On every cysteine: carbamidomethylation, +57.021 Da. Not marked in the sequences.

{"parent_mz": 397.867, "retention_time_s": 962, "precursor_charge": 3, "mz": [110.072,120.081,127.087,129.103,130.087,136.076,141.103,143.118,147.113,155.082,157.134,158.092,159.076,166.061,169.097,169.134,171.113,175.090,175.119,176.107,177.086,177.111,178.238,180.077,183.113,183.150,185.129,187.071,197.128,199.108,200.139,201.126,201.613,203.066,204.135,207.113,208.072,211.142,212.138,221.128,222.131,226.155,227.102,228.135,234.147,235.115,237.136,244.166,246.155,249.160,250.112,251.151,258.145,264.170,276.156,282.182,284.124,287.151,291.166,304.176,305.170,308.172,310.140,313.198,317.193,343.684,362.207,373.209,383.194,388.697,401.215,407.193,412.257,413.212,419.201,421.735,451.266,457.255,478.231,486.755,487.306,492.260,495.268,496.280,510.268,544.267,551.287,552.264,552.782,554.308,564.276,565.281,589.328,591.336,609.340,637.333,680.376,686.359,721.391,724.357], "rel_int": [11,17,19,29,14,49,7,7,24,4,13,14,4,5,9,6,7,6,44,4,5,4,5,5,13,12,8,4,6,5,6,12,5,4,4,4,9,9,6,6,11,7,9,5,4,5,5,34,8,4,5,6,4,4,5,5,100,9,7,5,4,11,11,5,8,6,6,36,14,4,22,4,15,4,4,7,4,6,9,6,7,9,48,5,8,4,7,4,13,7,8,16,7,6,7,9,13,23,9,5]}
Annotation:
  120.081 immonium F
  158.092 y1-NH3+
  175.119 y1+
  203.066 b2+
  246.155 y2+
  317.193 y3+
  343.684 y7++
  421.735 y8++
  486.755 y9-NH3++
  495.268 y9++
  544.267 y10-NH3++
  552.782 y10++
  686.359 y7+
Match: SDFRPGSQAAR - 0.99
Elemental formula: C49H78N18O17
Monoisotopic mass: 1190.5792 Da
Intensity explained: 19%

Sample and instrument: Origin (species): Moorella thermoacetica ATCC 39073. Recorded for this sample: strain: ATCC 39073. The proteins had been digested by trypsin. Which instrument and fragmentation? Orbitrap Fusion Lumos and HCD.